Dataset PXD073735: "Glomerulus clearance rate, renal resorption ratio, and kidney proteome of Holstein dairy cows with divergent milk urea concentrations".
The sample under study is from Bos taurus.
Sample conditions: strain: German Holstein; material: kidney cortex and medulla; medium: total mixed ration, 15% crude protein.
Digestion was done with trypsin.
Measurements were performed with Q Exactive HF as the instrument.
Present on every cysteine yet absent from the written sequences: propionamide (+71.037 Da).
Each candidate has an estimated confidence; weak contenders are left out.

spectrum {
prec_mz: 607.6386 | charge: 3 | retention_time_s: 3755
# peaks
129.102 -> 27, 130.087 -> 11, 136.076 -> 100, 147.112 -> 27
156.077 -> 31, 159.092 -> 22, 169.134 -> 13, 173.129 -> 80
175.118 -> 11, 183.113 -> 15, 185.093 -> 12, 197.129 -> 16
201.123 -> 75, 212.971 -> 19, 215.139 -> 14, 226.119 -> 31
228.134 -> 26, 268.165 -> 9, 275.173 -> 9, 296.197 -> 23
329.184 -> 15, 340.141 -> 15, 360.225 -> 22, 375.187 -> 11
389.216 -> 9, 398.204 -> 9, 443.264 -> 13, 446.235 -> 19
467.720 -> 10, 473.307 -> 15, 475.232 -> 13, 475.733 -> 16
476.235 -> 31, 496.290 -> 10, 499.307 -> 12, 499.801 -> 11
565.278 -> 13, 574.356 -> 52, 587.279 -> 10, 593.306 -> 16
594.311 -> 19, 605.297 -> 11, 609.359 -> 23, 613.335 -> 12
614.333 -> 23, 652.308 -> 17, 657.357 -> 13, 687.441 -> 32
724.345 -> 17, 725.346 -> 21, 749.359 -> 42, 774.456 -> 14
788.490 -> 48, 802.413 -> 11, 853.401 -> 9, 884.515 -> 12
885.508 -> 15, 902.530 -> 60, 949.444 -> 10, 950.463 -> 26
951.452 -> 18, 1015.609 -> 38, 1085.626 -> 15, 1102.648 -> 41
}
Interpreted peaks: [(147.11, "y1 +K"), (275.17, "y3 +AG"), (389.22, "y4 +N"), (446.24, "y5 +G"), (593.31, "y6 +F"), (724.35, "y7 +M"), (949.44, "y9 +PQ"), (475.23, "y9++"), (605.30, "b6"), (129.10, "y1-H2O"), (130.09, "y1-NH3"), (587.28, "b6-H2O"), (136.08, "imm Y")]
Plausible peptides: {"YGLSPSPVAPQMFGNAGK": 0.90}
Formula: C82H125N21O24S
Calculated mass: 1819.8927 Da
Precursor mass error: +0.7 ppm
Bonds covered: 8 of 17
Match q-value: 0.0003
Species: Bos taurus
Residues whose order the peaks leave open: Y1-S6, P7-A9, P10-Q11, A16-G17